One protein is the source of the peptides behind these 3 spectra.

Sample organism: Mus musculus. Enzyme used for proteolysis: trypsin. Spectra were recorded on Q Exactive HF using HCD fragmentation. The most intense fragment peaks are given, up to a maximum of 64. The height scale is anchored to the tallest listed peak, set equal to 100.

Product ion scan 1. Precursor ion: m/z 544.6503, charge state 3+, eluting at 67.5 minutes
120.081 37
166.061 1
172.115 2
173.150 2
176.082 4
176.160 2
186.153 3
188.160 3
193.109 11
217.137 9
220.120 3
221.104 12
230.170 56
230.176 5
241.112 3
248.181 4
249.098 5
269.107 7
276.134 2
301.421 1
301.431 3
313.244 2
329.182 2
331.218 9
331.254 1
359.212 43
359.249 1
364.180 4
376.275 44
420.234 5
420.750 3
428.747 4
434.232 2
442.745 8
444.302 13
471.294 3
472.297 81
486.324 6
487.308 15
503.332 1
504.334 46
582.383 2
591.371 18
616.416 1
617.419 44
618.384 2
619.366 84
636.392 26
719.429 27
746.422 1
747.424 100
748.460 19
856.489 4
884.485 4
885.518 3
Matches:
1) [TMT6plex]-ELFQHMLQK[TMT6plex] (prob. 0.99)
What each peak is:
120.081 37 F immonium
166.061 1 none
172.115 2 none
173.150 2 none
176.082 4 none
176.160 2 none
186.153 3 none
188.160 3 none
193.109 11 none
217.137 9 none
220.120 3 none
221.104 12 none
230.170 56 tag ion
230.176 5 none
241.112 3 int HM-28
248.181 4 none
249.098 5 none
269.107 7 int HM
276.134 2 int FQ
301.421 1 none
301.431 3 none
313.244 2 none
329.182 2 none
331.218 9 a1
331.254 1 none
359.212 43 b1
359.249 1 y1-17
364.180 4 none
376.275 44 y1
420.234 5 none
420.750 3 none
428.747 4 none
434.232 2 b5-17^2
442.745 8 b5^2
444.302 13 a2
471.294 3 none
472.297 81 b2
486.324 6 y2-18
487.308 15 y2-17
503.332 1 none
504.334 46 y2
582.383 2 none
591.371 18 a3
616.416 1 none
617.419 44 y3
618.384 2 none
619.366 84 b3
636.392 26 none
719.429 27 a4
746.422 1 none
747.424 100 b4
748.460 19 y4
856.489 4 a5
884.485 4 b5
885.518 3 y5

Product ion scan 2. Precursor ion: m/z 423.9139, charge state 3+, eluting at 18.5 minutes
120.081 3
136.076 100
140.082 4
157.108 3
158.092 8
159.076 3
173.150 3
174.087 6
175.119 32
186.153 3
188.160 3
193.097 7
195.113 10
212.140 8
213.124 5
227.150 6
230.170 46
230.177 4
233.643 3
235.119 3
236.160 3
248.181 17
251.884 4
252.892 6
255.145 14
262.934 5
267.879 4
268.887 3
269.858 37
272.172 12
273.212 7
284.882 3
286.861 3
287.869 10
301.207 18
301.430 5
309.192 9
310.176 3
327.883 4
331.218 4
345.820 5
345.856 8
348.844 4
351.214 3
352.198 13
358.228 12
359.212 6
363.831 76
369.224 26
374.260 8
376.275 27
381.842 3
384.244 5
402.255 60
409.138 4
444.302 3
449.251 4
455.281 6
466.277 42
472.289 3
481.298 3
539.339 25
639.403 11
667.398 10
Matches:
1) [TMT6plex]-ATPPAHPPPR (prob. 0.99)
What each peak is:
120.081 3 none
136.076 100 none
140.082 4 none
157.108 3 y1-18
158.092 8 y1-17
159.076 3 none
173.150 3 none
174.087 6 none
175.119 32 y1
186.153 3 none
188.160 3 none
193.097 7 none
195.113 10 none
212.140 8 none
213.124 5 none
227.150 6 none
230.170 46 tag ion
230.177 4 none
233.643 3 y4^2
235.119 3 none
236.160 3 none
248.181 17 none
251.884 4 none
252.892 6 none
255.145 14 y2-17
262.934 5 none
267.879 4 none
268.887 3 none
269.858 37 none
272.172 12 y2
273.212 7 a1
284.882 3 none
286.861 3 none
287.869 10 none
301.207 18 b1
301.430 5 none
309.192 9 none
310.176 3 none
327.883 4 none
331.218 4 none
345.820 5 none
345.856 8 none
348.844 4 none
351.214 3 y3-18
352.198 13 y3-17
358.228 12 none
359.212 6 none
363.831 76 none
369.224 26 y3
374.260 8 a2
376.275 27 none
381.842 3 none
384.244 5 b2-18
402.255 60 b2
409.138 4 none
444.302 3 none
449.251 4 y4-17
455.281 6 none
466.277 42 y4
472.289 3 none
481.298 3 b3-18
539.339 25 none
639.403 11 a5
667.398 10 b5

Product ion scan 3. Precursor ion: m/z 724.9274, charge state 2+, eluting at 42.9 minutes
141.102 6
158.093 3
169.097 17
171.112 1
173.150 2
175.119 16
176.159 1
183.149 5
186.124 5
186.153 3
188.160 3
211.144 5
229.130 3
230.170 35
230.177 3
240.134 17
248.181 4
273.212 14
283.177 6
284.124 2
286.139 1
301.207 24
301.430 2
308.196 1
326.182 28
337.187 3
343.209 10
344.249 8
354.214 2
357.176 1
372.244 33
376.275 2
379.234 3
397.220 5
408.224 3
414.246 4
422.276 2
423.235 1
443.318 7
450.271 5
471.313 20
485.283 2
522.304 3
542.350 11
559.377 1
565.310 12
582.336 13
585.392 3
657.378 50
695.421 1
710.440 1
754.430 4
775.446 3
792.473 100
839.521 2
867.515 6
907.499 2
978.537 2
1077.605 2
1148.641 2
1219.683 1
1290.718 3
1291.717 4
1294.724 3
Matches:
1) [TMT6plex]-AAVADPIPAAPAR (prob. 0.99)
What each peak is:
141.102 6 int PA-28
158.093 3 y1-17
169.097 17 int PA
171.112 1 int AV
173.150 2 none
175.119 16 y1
176.159 1 none
183.149 5 int PI-28
186.124 5 none
186.153 3 none
188.160 3 none
211.144 5 int PI
229.130 3 y2-17
230.170 35 tag ion
230.177 3 none
240.134 17 int PAA
248.181 4 none
273.212 14 a1
283.177 6 none
284.124 2 int ADP
286.139 1 int VAD
301.207 24 b1
301.430 2 none
308.196 1 int PIP
326.182 28 y3-17
337.187 3 int PAAP
343.209 10 y3
344.249 8 a2
354.214 2 none
357.176 1 int AVAD
372.244 33 b2
376.275 2 none
379.234 3 int PIPA
397.220 5 y4-17
408.224 3 int PAAPA
414.246 4 y4
422.276 2 none
423.235 1 none
443.318 7 a3
450.271 5 int PIPAA
471.313 20 b3
485.283 2 y5
522.304 3 none
542.350 11 b4
559.377 1 none
565.310 12 y6-17
582.336 13 y6
585.392 3 none
657.378 50 b5
695.421 1 y7
710.440 1 none
754.430 4 b6
775.446 3 y8-17
792.473 100 y8
839.521 2 a7
867.515 6 b7
907.499 2 y9
978.537 2 y10
1077.605 2 y11
1148.641 2 y12
1219.683 1 none
1290.718 3 none
1291.717 4 none
1294.724 3 none

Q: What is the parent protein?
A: Alpha-tubulin N-acetyltransferase 1 (Atat1, Q8K341).

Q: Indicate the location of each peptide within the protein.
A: ELFQHMLQK (138-146), AAVADPIPAAPAR (209-221), ATPPAHPPPR (260-269).

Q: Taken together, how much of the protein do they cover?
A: 32/421 residues (8%).